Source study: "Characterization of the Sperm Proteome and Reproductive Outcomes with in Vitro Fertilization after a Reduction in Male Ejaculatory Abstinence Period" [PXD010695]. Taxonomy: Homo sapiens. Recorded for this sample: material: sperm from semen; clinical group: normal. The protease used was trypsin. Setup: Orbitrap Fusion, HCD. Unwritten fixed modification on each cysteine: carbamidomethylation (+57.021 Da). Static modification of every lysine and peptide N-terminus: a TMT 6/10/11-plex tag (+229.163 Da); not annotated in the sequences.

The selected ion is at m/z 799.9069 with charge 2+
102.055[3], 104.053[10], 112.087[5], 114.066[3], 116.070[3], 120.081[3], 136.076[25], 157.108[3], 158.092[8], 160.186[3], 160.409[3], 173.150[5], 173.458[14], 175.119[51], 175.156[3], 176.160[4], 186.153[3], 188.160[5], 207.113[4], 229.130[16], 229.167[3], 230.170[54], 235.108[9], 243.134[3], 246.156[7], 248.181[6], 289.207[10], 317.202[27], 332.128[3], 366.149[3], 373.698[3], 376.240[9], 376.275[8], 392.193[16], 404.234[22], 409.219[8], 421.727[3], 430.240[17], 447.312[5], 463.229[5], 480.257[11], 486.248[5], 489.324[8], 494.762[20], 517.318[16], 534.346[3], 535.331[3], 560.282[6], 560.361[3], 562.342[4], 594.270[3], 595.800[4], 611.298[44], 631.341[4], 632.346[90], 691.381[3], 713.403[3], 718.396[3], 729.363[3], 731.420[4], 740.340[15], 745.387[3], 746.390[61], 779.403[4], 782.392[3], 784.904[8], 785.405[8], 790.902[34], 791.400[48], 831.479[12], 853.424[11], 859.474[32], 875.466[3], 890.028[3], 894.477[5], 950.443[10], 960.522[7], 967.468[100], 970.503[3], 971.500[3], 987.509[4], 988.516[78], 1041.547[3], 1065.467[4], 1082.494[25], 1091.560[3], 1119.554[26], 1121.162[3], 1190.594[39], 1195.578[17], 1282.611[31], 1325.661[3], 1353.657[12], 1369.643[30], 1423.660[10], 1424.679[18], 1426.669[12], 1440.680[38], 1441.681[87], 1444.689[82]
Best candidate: SSLDNIEMAYAR (confidence 99%)
Modified residues: only the fixed ones | Precursor error: +1.2 ppm | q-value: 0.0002 | Neutral mass: 1597.799 Da
Fragment ions: E immonium (102.055) | M immonium (104.053) | R-NH3 immonium (112.087) | Y immonium (136.076) | y1-H2O (157.108) | y1-NH3 (158.092) | y1 (175.119) | int. AY-CO (207.113) | y2-NH3 (229.130) | tag ion (230.170) | int. AY (235.108) | int. IE (243.134) | y2 (246.156) | a1 (289.207) | b1 (317.202) | int. EMA (332.128) | int. MAY (366.149) | a2 (376.240) | y3-NH3 (392.193) | b2 (404.234) | y3 (409.219) | y4-NH3 (463.229) | y4 (480.257) | a3 (489.324) | b3 (517.318) | y5-NH3 (594.270) | y5 (611.298) | b4 (632.346) | a5 (718.396) | b5-NH3 (729.363) | y6 (740.340) | b5 (746.390) | precursor-H2O++ (790.902) | precursor-NH3++ (791.400) | a6 (831.479) | y7 (853.424) | b6 (859.474) | y8-NH3 (950.443) | a7 (960.522) | y8 (967.468) | b7-H2O (970.503) | b7 (988.516) | y9-NH3 (1065.467) | y9 (1082.494) | a8 (1091.560) | b8 (1119.554) | b9 (1190.594) | y10 (1195.578) | y11 (1282.611) | a10 (1325.661) | b10 (1353.657)